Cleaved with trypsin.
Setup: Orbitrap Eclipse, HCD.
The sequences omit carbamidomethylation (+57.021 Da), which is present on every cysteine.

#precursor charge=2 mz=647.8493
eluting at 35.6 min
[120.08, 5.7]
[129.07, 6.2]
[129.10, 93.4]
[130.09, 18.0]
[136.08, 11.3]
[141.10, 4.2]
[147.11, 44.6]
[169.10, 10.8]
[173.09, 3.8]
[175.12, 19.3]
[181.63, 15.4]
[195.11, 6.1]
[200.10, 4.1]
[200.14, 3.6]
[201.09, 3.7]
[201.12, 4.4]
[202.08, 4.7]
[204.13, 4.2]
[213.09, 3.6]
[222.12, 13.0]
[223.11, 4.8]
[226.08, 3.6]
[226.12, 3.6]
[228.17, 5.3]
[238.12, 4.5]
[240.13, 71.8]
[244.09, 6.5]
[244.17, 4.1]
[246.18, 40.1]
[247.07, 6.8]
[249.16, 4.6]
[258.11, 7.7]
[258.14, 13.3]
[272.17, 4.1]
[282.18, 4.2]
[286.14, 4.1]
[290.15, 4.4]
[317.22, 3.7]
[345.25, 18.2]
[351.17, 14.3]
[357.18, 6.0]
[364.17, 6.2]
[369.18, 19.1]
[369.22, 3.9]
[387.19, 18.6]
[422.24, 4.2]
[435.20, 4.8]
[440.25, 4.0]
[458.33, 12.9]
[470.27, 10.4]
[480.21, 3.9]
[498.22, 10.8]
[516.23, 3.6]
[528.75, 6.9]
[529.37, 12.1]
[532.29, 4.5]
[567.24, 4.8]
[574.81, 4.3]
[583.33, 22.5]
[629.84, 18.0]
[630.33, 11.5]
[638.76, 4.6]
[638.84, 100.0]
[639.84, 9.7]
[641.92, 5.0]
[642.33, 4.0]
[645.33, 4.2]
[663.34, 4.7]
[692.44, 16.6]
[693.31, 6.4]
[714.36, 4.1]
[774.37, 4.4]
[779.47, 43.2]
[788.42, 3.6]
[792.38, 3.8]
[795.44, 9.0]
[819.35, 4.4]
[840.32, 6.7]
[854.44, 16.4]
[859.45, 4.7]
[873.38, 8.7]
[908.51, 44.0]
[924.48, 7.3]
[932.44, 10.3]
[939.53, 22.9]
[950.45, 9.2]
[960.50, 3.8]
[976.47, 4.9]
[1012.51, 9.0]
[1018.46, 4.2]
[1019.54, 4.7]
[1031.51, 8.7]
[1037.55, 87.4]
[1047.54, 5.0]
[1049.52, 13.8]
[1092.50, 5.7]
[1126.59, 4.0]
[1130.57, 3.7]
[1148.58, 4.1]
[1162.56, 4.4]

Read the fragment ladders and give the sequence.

The precursor's neutral mass is 1293.684 Da, given m/z 647.8493 and charge 2+.

y-ion series, C-terminus onward, starting at 19.018 (water plus a proton):
y1 147.11: +128.09 = K
y2 246.18: +99.07 = V
y3 345.25: +99.07 = V
y4 458.33: +113.08 = L/I
y5 529.37: +71.04 = A
y6 692.44: +163.07 = Y
y7 779.47: +87.03 = S
y8 908.51: +129.04 = E
y9 1037.55: +129.04 = E
Difference between MH+ and the last y ion: 257.14 = perhaps E + K, or R + T (order unknown)

b ladder as read from the N-terminus, with a proton (1.007) as the base:
b2 258.14: +257.13 = perhaps A + W, or E + K, or R + T (order unknown)
b3 387.19: +129.05 = E
b4 516.23: +129.04 = E
b ion 950.45: +434.22 = a gap that this step does not resolve
b ion 1049.52: +99.07 = V
b ion 1148.58: +99.06 = V
Difference between MH+ less water and the last b ion: 128.10 = K

Result: [gap 257.13]EESYALVVK, incomplete where a mass is shown. Leu and Ile weigh the same, so both are written L.

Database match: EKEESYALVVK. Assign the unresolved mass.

Gap 257.13 -> EK (257.138)
Total: 1293.682 Da calculated, 1293.684 Da from the precursor.

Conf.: near certain
Ion assignments: 638.84 (parent-H2O++), 129.10 (y1-H2O), 1037.55 (y9), 240.13 (b2-H2O), 147.11 (y1), 908.51 (y8), 779.47 (y7), 246.18 (y2), 583.33 (y10++), 369.18 (b3-H2O), 387.19 (b3), 345.25 (y3), 130.09 (y1-NH3), 692.44 (y6), 1049.52 (b9), 258.14 (b2), 458.33 (y4), 529.37 (y5), 136.08 (imm. Y), 498.22 (b4-H2O), 932.44 (b8-H2O), 950.45 (b8), 1031.51 (b9-H2O), 228.17 (y2-H2O), 1019.54 (y9-H2O), 819.35 (b7-H2O), 574.81 (y10-NH3++), 1148.58 (b10), 1130.57 (b10-H2O), 516.23 (b4)